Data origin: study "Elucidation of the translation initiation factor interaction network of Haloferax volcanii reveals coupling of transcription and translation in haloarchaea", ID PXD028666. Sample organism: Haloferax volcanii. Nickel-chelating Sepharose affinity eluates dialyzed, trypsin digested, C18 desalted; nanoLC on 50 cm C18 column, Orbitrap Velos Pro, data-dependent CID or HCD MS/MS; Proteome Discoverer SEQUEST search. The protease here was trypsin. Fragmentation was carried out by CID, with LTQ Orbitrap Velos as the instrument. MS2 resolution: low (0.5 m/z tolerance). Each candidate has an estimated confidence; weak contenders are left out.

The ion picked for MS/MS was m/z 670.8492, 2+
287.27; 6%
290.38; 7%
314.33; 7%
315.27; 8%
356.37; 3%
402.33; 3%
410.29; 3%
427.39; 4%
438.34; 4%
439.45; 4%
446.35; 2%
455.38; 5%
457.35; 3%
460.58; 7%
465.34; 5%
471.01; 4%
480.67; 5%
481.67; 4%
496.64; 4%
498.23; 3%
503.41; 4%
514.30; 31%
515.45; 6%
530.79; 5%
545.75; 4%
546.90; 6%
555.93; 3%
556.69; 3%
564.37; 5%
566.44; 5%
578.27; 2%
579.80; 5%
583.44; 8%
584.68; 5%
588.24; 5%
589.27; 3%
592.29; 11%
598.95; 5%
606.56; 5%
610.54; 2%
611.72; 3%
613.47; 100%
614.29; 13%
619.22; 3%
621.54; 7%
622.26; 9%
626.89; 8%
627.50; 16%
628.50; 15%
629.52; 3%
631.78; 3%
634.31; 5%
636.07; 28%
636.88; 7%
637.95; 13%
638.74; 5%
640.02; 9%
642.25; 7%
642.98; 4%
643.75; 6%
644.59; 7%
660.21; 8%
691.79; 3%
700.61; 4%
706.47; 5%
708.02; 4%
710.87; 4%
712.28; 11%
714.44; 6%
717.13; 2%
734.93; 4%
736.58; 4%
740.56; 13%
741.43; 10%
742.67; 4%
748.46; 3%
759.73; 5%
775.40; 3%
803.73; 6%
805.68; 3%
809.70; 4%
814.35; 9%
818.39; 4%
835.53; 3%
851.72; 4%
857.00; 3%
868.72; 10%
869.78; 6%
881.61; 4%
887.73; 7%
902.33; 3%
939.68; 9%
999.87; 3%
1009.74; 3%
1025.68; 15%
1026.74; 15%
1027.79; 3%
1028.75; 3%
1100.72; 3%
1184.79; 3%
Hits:
1. ASGVSAQLLSHDR (almost certain)
Modifications: none; Elemental formula: C55H93N19O20; Calculated monoisotopic mass: 1339.6844 Da; Precursor error: -0.4 ppm; Intensity explained: 22%; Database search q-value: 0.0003; Species: Haloferax volcanii; Measured neutral mass: 1339.684 Da
Ions assigned: y4 (514.30), y5 (627.50), y6 (740.56), y11^2+ (592.29), y7 (868.72), y8 (939.68), b7-18 (583.44), b4 (315.27), y2 (290.38), a4 (287.27), y7 iso1 (869.78), b8 (714.44), y4 iso1 (515.45), b6-18 (455.38), b9-18 (809.70), y3 (427.39), b5 (402.33), y3-17 (410.29)